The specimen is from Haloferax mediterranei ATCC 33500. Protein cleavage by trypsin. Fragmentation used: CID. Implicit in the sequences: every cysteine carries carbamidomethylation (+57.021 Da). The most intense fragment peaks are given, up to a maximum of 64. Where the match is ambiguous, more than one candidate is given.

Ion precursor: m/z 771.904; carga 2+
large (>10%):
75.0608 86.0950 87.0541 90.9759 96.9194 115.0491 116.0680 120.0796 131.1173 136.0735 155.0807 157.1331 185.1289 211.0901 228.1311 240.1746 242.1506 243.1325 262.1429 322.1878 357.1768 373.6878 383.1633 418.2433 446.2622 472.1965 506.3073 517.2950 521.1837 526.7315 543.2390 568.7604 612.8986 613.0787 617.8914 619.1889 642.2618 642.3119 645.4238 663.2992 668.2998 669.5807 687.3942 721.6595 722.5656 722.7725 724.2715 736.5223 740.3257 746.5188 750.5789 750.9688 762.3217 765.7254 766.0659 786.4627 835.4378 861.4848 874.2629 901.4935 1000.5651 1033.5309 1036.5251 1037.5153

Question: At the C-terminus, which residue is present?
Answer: That is lysine (K).

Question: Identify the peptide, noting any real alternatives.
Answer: (+43.01)-AIEDAVDVVAAAIDK
Match probability: 90%
Next best: none close

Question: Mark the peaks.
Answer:
- 86.0950: immonium L/I
- 242.1506: VAA internal
- 543.2390: b5
- 228.1311: b2
- 901.4935: y9
- 642.3119: b6
- 472.1965: b4
- 517.2950: y5
- 357.1768: b3
- 687.3942: y7
- 262.1429: y2
- 87.0541: a1
- 446.2622: y4
- 115.0491: b1
- 786.4627: y8
- 1000.5651: y10

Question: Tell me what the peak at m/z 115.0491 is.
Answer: That's b1 at m/z 115.0491, in other words the first residue (A), charge 1+.

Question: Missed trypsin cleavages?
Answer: No missed cleavages.